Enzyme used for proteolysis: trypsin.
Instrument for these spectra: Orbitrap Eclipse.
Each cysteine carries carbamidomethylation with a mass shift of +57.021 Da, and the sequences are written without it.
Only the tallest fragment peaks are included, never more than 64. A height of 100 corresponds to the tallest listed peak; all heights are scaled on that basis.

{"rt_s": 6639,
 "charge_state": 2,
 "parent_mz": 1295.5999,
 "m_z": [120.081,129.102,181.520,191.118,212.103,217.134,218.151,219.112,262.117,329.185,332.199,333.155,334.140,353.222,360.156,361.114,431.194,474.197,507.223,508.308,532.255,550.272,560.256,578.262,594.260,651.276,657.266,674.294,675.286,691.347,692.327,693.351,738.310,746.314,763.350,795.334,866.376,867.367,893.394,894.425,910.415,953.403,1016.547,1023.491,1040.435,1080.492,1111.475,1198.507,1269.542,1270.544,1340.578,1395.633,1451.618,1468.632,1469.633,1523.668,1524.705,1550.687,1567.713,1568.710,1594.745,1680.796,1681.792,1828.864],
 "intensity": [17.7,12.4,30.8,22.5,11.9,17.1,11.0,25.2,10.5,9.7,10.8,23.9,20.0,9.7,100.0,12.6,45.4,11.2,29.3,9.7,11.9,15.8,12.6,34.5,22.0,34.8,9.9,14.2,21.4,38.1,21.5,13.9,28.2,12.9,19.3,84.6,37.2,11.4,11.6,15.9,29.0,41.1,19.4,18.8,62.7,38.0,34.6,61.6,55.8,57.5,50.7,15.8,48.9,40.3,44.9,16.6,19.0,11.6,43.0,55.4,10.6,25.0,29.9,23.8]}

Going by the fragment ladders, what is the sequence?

Precursor neutral mass is 2589.185 Da (m/z 1295.5999, charge state 2+).

y ions, from the C-terminus, starting at water plus a proton (19.018):
y2 218.151: +199.133 = a mass that would fit A + K
y4 507.223: +289.072 = a mass that would fit C(+57.02) + E
y5 594.260: +87.037 = S
y6 651.276: +57.016 = G
y7 738.310: +87.034 = S
y8 795.334: +57.024 = G
y9 866.376: +71.042 = A
y10 953.403: +87.027 = S
y11 1040.435: +87.032 = S
y12 1111.475: +71.040 = A
y13 1198.507: +87.032 = S
y14 1269.542: +71.035 = A
y15 1340.578: +71.036 = A
y16 1468.632: +128.054 = Q
y17 1567.713: +99.081 = V
y18 1680.796: +113.083 = L/I
Taking the last y ion from MH+ leaves 909.40 = a gap, not read here

b ions read from the N-terminal end; the starting point is a proton (1.007):
b2 219.112: +218.105 = a mass that would fit A + F
b3 333.155: +114.043 = N
b? 763.350: +430.195 = a gap, not read here
b? 910.415: +147.065 = F
b? 1023.491: +113.076 = L/I

So far the sequence reads [gap 218.105]N[gap 430.195]FLVQAASASSAGSGS[gap 289.072][gap 199.133], with masses in place of the unread parts. Read L as L or I.

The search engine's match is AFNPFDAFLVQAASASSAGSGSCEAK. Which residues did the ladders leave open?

- AF: calculated 218.106, observed 218.105
- PFDA: calculated 430.185, observed 430.195
- C[Carbamidomethyl]E: calculated 289.073, observed 289.072
- AK: calculated 199.132, observed 199.133
The peptide's calculated mass is 2589.181 Da.

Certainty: near certain
Fragment matches: 120.081 is imm. F | 129.102 is y1-H2O | 191.118 is a2 | 212.103 is int. NP | 218.151 is y2 | 219.112 is b2 | 262.117 is int. FN | 329.185 is y3-H2O | 332.199 is int. AFL | 333.155 is b3 | 334.140 is int. FDA | 360.156 is int. PFD | 431.194 is int. PFDA | 474.197 is int. NPFD | 507.223 is y4 | 560.256 is b5-NH3 | 578.262 is int. PFDAF | 594.260 is y5 | 651.276 is y6 | 674.294 is b6-H2O | 675.286 is b6-NH3 | 691.347 is int. PFDAFL | 738.310 is y7 | 746.314 is b7-NH3 | 763.350 is b7 | 795.334 is y8 | 866.376 is y9 | 893.394 is b8-NH3 | 910.415 is b8 | 953.403 is y10 | 1023.491 is b9 | 1040.435 is y11 | 1111.475 is y12 | 1198.507 is y13 | 1269.542 is y14 | 1270.544 is y14 isotope | 1340.578 is y15 | 1451.618 is y16-NH3 | 1468.632 is y16 | 1469.633 is y16 isotope | 1550.687 is y17-NH3 | 1567.713 is y17 | 1568.710 is y17 isotope | 1680.796 is y18 | 1681.792 is y18 isotope